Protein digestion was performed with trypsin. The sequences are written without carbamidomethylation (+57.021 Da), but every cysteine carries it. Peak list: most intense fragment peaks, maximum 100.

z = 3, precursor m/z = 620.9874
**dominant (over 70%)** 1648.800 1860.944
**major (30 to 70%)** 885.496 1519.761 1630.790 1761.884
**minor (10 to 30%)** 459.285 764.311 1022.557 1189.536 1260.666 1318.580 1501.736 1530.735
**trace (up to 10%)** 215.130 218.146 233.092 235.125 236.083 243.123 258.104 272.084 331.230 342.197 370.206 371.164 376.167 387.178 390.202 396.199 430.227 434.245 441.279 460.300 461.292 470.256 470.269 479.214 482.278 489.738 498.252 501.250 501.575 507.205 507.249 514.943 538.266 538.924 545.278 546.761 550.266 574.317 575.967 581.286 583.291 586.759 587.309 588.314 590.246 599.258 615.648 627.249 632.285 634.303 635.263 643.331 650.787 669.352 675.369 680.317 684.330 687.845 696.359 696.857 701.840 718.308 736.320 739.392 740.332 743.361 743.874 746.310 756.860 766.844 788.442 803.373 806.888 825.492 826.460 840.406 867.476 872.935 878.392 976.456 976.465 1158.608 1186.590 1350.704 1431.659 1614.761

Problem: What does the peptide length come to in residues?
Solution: Number of residues: 17.

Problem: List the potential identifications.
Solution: VIEQMTHHPLTDAGIAK
ID confidence: firm

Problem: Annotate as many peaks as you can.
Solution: {"218.146": "y2", "233.092": "int(MT)", "331.230": "y3", "342.197": "b3", "376.167": "int(THH)", "434.245": "y9-H2O++", "459.285": "y5", "470.256": "b4", "498.252": "int(PLTDA)", "574.317": "y6", "583.291": "b5-H2O", "675.369": "y7", "684.330": "b6-H2O", "687.845": "y13-NH3++", "696.359": "y13++", "696.857": "y13++ M+1", "701.840": "b12++", "756.860": "b14-H2O++", "788.442": "y8", "867.476": "y9-H2O", "872.935": "y16-NH3++", "885.496": "y9", "976.465": "b8", "1022.557": "y10", "1158.608": "a10", "1186.590": "b10", "1260.666": "y12", "1501.736": "y14-H2O", "1519.761": "y14", "1530.735": "b14", "1630.790": "y15-H2O", "1648.800": "y15", "1761.884": "y16", "1860.944": "p"}

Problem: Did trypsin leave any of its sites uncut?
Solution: None were missed.

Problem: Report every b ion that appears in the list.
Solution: b3, b4, b8, b10, b12 and b14.

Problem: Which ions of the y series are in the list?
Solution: y2, y3, y5, y6, y7, y8, y9, y10, y12, y13, y14, y15 and y16.

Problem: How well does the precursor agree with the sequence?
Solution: Taking 620.9927 as the calculated m/z, the error equals -8.6 ppm.